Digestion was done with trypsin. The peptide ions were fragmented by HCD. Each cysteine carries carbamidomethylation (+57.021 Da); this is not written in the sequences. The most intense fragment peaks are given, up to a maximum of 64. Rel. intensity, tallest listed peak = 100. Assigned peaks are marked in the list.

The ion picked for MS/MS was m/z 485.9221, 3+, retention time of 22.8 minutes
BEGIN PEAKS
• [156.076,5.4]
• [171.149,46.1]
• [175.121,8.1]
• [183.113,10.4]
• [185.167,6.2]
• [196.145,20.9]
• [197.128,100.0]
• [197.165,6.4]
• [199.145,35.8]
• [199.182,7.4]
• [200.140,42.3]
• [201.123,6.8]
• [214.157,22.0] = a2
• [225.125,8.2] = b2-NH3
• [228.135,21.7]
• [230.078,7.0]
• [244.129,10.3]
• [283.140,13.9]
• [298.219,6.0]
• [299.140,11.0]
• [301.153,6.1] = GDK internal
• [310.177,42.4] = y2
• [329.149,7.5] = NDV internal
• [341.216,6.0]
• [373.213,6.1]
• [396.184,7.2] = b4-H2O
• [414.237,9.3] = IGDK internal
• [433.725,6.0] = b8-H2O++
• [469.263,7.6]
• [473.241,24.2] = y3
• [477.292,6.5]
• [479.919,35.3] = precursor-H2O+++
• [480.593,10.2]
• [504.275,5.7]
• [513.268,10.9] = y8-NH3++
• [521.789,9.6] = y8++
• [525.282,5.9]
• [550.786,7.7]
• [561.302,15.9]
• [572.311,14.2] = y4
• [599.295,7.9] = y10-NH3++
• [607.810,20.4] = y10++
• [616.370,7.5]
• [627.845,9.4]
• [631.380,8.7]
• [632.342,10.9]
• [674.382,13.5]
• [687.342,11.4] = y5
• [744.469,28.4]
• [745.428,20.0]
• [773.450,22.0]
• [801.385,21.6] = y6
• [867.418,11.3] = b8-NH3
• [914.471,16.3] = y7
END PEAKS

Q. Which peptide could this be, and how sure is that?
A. QIGDKLNDVYYK, very high

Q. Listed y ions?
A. y2, y3, y4, y5, y6, y7, y8 and y10.

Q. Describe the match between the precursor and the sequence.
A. Calculation gives m/z 485.9208, hence an error of +2.7 ppm.